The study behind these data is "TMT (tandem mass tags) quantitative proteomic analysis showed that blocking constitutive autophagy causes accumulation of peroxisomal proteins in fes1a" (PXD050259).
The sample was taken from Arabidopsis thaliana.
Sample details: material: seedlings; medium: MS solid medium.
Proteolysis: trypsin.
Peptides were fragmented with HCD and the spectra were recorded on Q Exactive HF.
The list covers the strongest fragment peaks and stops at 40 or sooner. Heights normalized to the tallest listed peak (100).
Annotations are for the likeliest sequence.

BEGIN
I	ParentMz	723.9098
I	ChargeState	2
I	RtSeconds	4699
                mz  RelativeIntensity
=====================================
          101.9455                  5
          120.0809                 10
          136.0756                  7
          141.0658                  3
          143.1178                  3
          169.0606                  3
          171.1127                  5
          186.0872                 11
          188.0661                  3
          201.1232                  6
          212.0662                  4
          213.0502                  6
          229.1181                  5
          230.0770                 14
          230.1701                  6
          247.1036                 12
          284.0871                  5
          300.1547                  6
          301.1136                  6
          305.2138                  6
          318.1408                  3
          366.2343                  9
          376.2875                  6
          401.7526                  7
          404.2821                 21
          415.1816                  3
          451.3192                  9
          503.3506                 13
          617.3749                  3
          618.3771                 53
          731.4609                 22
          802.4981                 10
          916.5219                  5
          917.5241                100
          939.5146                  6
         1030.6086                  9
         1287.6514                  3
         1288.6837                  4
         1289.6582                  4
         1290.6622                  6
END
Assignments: y2 +NN (247.1036); y3 +A (318.1408); b1 +(tmtpro)-V (404.2821); b2 +V (503.3506); b3 +D (618.3771); b4 +L (731.4609); b5 +A (802.4981); b6 +D (917.5241); b7 +I (1030.6086); y2-NH3 (230.0770); y3-NH3 (301.1136); a1 (376.2875); VA-CO internal (143.1178); VA internal (171.1127); AN internal (186.0872); DL-CO internal (201.1232); DL internal (229.1181); DLA internal (300.1547); DLAD internal (415.1816); tag ion (305.2138)
Candidate: (tmtpro)-VVDLADIVANN (very high, 99%)
Calculated mass: 1445.8050 Da; Precursor error: -0.0 ppm; Explained intensity: 74%; Bond coverage: 9 of 10; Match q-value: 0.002; Termini: one end was not made by the enzyme; Order not shown by the fragments: none